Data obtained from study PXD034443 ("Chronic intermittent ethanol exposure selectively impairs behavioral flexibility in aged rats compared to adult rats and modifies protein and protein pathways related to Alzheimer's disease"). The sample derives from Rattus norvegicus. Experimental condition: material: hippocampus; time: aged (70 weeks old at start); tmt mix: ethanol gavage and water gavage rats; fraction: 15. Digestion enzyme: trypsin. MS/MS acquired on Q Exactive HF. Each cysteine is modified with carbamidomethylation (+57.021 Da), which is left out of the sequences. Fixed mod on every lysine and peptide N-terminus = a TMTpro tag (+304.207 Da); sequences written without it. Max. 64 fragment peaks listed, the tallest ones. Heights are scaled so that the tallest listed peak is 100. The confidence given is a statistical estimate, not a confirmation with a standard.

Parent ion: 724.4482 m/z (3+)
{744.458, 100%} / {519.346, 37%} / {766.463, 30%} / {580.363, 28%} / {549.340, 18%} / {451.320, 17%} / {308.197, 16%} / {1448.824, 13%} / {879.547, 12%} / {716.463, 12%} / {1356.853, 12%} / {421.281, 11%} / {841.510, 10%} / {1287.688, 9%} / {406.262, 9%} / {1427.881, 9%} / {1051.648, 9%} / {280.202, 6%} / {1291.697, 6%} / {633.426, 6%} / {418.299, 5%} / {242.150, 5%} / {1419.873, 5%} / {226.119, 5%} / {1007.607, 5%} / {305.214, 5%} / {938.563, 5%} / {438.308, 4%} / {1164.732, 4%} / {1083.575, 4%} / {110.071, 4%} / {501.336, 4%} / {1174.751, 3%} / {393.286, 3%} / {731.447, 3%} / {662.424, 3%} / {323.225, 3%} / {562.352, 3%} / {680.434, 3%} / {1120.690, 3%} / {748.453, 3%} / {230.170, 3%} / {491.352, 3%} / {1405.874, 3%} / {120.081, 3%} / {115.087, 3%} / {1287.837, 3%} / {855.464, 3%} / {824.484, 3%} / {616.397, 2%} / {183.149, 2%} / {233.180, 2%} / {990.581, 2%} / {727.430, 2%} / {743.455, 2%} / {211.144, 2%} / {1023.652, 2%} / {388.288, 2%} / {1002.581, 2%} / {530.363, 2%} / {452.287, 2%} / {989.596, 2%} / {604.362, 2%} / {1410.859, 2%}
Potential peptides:
- TIPQPPILQLSVEK 0.99
Modifications: only the fixed ones
Error: +0.2 ppm
Matched intensity: 77%
Bonds covered: 12 of 13
Protein's organism: Rattus norvegicus
Residues whose order the peaks leave open: S11-V12
Assigned peaks: y(1) 451.32; y(2) 580.36; y(4) 766.46; y(5) 879.55; y(6) 1007.61; y(7) 1120.69; y(10) 1427.88; b(1) 406.26; b(2) 519.35; b(3) 616.40; b(4) 744.46; b(5) 841.51; b(6) 938.56; b(7) 1051.65; b(8) 1164.73; b(10) 1405.87; y(2)-H2O 562.35; y(4)-H2O 748.45; y(6)-H2O 989.60; y(6)-NH3 990.58; y(10)-NH3 1410.86; b(2)-H2O 501.34; b(4)-NH3 727.43; b(5)-NH3 824.48; a(2) 491.35; a(4) 716.46; a(7) 1023.65; int(IP-CO) 183.15; int(IP) 211.14; int(PQ) 226.12; int(LQ) 242.15; int(PPI) 308.20; int(PPIL) 421.28; int(PILQ) 452.29; int(PPILQ) 549.34; int(PPILQL) 662.42; tag ion 305.21